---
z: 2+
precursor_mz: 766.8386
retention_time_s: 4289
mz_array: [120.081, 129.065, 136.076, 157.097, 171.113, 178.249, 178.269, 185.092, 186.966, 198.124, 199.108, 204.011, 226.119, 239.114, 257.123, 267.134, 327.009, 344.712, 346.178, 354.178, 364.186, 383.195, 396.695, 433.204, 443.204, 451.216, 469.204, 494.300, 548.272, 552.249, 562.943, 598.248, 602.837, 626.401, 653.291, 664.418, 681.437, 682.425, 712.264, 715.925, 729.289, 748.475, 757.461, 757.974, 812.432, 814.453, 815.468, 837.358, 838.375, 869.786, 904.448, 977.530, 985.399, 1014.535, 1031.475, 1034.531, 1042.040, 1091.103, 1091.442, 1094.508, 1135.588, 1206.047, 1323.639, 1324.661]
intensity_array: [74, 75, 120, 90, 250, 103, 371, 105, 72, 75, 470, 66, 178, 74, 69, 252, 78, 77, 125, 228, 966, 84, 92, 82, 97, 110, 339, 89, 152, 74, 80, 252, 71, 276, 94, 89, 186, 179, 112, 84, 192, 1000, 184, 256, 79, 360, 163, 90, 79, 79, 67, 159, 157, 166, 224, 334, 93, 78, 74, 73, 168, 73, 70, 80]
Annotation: F immonium (120.08) | b2-H2O (239.11) | b2 (257.12) | y2 (267.13) | y3-H2O (346.18) | b3 (354.18) | y3 (364.19) | int. PSPT (383.20) | y4-H2O (433.20) | y4 (451.22) | int. PQQD (469.20) | y5 (548.27) | int. PQQDE (598.25) | int. PQQDEM (729.29) | b8 (985.40)
Candidate sequences:
* QQPQQDEMPSPTF | near certain, 99%
Modified residues: none; Elemental formula: C65H97N17O24S; Calculated monoisotopic mass: 1531.6613 Da; Source protein: Apolipoprotein C-II (APOC2, P02655); Species: Homo sapiens; Order not shown by the fragments: Q4-M8, T12-F13

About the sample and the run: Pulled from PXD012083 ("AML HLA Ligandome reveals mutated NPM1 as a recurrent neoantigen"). Sample: Homo sapiens. The study profiles HLA class I and class II (HLA-DR) ligandomes of primary acute myeloid leukemia tumor samples and two AML cell lines to look for endogenous neoantigens from recurrent shared mutations such as NPM1. Thirteen patient PBMC samples were each measured three times with complementary acquisition methods on an Orbitrap Elite, and the cell lines were measured on a Fusion Lumos. The workflow contained no protease digestion step. Note that fragmentation was by HCD.